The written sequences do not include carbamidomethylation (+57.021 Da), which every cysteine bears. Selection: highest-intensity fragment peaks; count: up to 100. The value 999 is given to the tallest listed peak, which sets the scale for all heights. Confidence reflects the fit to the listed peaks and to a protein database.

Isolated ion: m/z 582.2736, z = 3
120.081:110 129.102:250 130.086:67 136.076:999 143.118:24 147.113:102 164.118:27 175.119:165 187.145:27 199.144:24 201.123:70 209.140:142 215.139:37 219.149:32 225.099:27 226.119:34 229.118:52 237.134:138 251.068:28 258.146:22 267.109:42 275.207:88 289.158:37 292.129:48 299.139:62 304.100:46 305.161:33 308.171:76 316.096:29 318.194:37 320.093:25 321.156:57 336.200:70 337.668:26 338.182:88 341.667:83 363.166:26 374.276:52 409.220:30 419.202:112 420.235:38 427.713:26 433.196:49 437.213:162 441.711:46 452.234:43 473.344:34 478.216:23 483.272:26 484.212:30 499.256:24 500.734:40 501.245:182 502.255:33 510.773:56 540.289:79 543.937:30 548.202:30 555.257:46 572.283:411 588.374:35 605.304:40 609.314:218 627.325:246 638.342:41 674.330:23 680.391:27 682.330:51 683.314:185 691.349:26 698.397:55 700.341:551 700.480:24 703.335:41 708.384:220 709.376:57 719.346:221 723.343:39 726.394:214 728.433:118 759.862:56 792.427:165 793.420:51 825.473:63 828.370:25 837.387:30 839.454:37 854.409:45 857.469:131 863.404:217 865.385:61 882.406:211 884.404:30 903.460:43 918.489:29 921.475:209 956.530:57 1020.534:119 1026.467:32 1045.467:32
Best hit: GLHEPANYYQAYYR
Confidence in the match: 99%
Modifications: none
Formula: C81H109N21O23
Calculated mass: 1743.8005 Da
Precursor error: -0.9 ppm
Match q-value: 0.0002
Annotation: [(136.076, "immonium Y"), (143.118, "a(2)"), (175.119, "y(1)"), (267.109, "int HE"), (292.129, "int YQ"), (308.171, "b(3)"), (321.156, "y(2)-NH3"), (338.182, "y(2)"), (363.166, "int YQA"), (409.220, "a(4)"), (419.202, "b(4)-H2O"), (433.196, "b(8)-NH3²⁺"), (437.213, "b(4)"), (441.711, "b(8)²⁺"), (501.245, "y(3)"), (555.257, "y(4)-NH3"), (572.283, "y(4)"), (605.304, "b(6)"), (683.314, "y(5)-NH3"), (691.349, "a(7)"), (700.341, "y(5)"), (719.346, "b(7)"), (854.409, "a(8)"), (863.404, "y(6)"), (865.385, "b(8)-NH3"), (882.406, "b(8)"), (1026.467, "y(7)"), (1045.467, "b(9)")]
Another precursor seems to contribute: HVVFGSVVEGM[+15.9949]DVVKK, 3+, precursor 582.65. Ions: y(1) 147.113, b(2) 237.134, y(2) 275.207, b(3) 336.200, y(3) 374.276, y(4) 473.344, b(4) 483.272, b(5) 540.289, y(5) 588.374, b(6) 627.325, b(7) 726.394, y(7) 792.427, y(8) 921.475, y(9) 1020.534

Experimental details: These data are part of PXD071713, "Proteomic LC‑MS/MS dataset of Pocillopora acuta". Material from Pocillopora acuta was analysed. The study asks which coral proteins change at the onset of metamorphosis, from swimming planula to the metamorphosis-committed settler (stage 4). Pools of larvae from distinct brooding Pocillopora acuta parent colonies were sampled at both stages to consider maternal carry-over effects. Conditions of this sample: material: whole larvae (pool of 10); time: planula larva. Digestion protease: trypsin. Spectra from Q Exactive HF, fragmentation method HCD.